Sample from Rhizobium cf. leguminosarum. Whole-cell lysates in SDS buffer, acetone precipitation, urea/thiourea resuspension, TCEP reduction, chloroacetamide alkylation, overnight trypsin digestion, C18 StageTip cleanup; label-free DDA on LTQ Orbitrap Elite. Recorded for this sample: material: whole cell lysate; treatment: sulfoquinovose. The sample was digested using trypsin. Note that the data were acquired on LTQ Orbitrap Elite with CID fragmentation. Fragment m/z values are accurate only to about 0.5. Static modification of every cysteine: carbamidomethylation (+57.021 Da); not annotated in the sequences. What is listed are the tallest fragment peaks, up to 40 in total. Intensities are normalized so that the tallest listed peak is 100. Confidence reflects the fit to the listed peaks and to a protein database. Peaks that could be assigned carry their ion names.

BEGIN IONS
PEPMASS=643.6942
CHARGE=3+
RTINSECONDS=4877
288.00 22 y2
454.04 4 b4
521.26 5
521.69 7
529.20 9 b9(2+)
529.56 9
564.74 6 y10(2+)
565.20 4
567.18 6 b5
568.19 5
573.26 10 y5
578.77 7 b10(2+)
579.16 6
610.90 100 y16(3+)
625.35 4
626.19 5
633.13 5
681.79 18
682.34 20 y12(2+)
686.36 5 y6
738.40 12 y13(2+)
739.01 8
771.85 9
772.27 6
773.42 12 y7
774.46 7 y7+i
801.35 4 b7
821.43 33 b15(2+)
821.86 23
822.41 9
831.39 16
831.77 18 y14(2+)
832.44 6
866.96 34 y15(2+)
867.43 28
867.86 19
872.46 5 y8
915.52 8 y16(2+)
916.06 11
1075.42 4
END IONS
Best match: VPAWLPHQQVSLGLDLR - high
Modified residues: none | Molecular formula: C89H141N25O23 | Calculated mass: 1928.0632 Da | Intensity explained: 61% | Backbone bonds with an ion: 11 of 16 | From protein: Multifunctional fusion protein (secD, A0A7Y2W6I0) | Protein positions: 35-51 | Neutral mass: 1928.061 Da